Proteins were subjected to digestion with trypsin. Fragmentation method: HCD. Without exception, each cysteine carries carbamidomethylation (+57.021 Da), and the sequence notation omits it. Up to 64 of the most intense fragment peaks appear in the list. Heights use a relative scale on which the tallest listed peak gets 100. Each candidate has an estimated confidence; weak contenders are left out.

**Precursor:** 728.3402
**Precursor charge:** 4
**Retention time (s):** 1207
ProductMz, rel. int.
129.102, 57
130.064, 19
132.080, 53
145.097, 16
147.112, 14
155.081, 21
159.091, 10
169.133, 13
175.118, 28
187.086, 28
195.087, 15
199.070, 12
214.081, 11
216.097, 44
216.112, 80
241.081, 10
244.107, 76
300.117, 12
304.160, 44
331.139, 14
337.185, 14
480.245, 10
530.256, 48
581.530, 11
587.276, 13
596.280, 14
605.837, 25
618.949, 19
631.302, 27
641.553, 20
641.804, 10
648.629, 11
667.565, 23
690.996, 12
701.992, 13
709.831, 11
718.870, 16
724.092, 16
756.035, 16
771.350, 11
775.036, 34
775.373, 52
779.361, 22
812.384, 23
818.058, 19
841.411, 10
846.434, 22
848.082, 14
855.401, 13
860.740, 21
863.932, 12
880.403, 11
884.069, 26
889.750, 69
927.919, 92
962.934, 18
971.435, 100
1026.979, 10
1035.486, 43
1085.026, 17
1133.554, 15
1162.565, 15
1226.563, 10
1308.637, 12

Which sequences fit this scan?
GWSQEGPVKSPAECREEHSKTPEER (99%)

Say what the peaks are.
{"971.435": "y16++", "927.919": "y15++", "216.112": "a2", "244.107": "b2", "889.750": "y23+++", "775.373": "y20+++ isotope", "530.256": "y4", "216.097": "SQ internal", "304.160": "y2", "1035.486": "y17++", "775.036": "y20+++", "175.118": "y1", "631.302": "y5", "667.565": "y23++++", "779.361": "y12++", "846.434": "y7", "155.081": "GP internal", "860.740": "y22+++", "618.949": "y15+++", "818.058": "y21+++", "962.934": "y16-NH3++", "1085.026": "y18++", "756.035": "y19+++", "724.092": "precursor-NH3++++", "1133.554": "y19++", "331.139": "b3", "159.091": "immonium W", "1026.979": "y17-NH3++", "1226.563": "y21++"}